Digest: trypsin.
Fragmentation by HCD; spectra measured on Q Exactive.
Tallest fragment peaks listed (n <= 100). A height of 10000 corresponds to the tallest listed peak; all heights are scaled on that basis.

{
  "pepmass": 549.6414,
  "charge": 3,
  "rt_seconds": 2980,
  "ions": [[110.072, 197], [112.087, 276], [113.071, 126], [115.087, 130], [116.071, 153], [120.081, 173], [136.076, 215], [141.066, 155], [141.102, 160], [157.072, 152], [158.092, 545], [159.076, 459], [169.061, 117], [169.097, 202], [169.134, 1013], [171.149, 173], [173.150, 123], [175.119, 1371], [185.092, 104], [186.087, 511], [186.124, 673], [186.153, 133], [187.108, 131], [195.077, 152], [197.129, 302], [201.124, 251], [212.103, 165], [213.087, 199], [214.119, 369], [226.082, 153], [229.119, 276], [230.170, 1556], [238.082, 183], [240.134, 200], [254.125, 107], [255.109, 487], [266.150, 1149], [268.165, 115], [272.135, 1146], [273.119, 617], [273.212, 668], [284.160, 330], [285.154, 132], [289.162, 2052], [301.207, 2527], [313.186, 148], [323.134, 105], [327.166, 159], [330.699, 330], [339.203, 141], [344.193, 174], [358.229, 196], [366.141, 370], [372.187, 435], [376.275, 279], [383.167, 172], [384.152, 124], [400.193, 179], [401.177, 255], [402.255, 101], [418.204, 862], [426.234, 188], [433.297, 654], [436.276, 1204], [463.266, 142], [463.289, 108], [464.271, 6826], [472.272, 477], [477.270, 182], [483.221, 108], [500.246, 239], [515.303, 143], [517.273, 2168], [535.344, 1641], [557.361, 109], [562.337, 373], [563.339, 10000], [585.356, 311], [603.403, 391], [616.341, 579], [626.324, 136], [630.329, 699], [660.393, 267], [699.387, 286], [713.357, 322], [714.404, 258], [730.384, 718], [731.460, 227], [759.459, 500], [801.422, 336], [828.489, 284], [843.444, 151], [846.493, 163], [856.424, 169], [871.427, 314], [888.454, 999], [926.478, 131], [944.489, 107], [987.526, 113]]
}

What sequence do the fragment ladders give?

Precursor: m/z 549.6414; charge: 3+; neutral mass: 1645.902 Da.

y-ion series, C-terminus onward, starting at 19.018 (water plus a proton):
y1 175.119: +156.101 = R
y2 289.162: +114.043 = N
y3 418.204: +129.042 = E
y4 517.273: +99.069 = V
y5 616.341: +99.068 = V
y6 730.384: +114.043 = N
y7 801.422: +71.038 = A
y8 888.454: +87.032 = S
y9 987.526: +99.072 = V
End of the y ladder to MH+: 659.38 = residues not identified by this step

b ladder, read from the N-terminal end, beginning with a proton (1.007):
b1 301.207: +300.200 = A with the terminal +229.16
b2 464.271: +163.064 = Y
b3 563.339: +99.068 = V
b4 660.393: +97.054 = P
b5 759.459: +99.066 = V
b6 846.493: +87.034 = S

The sequence assigned to this spectrum is (tmt)-AYVPVSANVVENR, and its computed mass is 1645.899 Da.

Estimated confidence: 99%
Peaks accounted for:
mz,ion
175.119,y1
289.162,y2
418.204,y3
517.273,y4
616.341,y5
730.384,y6
801.422,y7
888.454,y8
987.526,y9
301.207,b1
464.271,b2
563.339,b3
660.393,b4
759.459,b5
846.493,b6
158.092,y1-NH3
272.135,y2-NH3
400.193,y3-H2O
401.177,y3-NH3
500.246,y4-NH3
713.357,y6-NH3
871.427,y8-NH3
828.489,b6-H2O
273.212,a1
436.276,a2
535.344,a3
731.460,a5
141.066,internal SA-H2O
159.076,internal SA
169.097,internal VS-H2O
169.134,internal VP-CO
186.087,internal AN
186.124,internal NV-CO
187.108,internal VS
197.129,internal VP
201.124,internal VE-CO
214.119,internal NV
229.119,internal VE
255.109,internal SAN-H2O
266.150,internal PVS-H2O
273.119,internal SAN
284.160,internal PVS
285.154,internal ANV
313.186,internal NVV
372.187,internal VSAN
112.087,imm(R-NH3)
136.076,imm(Y)
230.170,cleaved tag